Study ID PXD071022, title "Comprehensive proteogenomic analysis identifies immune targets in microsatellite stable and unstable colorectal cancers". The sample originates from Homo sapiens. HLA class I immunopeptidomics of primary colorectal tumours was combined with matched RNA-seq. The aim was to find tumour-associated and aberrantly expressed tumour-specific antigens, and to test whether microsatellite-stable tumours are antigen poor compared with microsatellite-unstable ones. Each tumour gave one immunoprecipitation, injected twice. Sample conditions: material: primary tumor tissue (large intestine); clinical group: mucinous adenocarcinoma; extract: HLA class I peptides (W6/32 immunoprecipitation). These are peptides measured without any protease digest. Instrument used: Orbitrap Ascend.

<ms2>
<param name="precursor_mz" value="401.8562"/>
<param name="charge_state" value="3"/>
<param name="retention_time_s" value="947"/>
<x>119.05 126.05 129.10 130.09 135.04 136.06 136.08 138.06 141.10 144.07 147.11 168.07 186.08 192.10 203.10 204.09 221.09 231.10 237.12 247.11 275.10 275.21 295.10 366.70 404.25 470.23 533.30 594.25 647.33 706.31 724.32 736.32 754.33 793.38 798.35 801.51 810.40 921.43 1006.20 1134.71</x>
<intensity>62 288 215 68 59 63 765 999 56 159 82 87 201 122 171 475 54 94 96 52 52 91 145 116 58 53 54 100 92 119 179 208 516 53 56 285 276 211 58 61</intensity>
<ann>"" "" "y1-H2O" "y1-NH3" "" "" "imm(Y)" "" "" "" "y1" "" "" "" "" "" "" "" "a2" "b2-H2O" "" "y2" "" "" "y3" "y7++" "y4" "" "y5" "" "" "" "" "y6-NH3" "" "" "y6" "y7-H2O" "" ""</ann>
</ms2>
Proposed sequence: YTEYNEEKK
ID confidence: 99%
Chemical formula: C53H78N12O20 | Theoretical neutral mass: 1202.5455 Da | Explained intensity: 31% | Cleavages seen: 7 of 8 | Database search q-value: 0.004 | Protein match: STAM-binding protein (STAMBP, O95630) | Location: 118-126 | Organism: Homo sapiens | Order not fixed by the main ion series: Y1-T2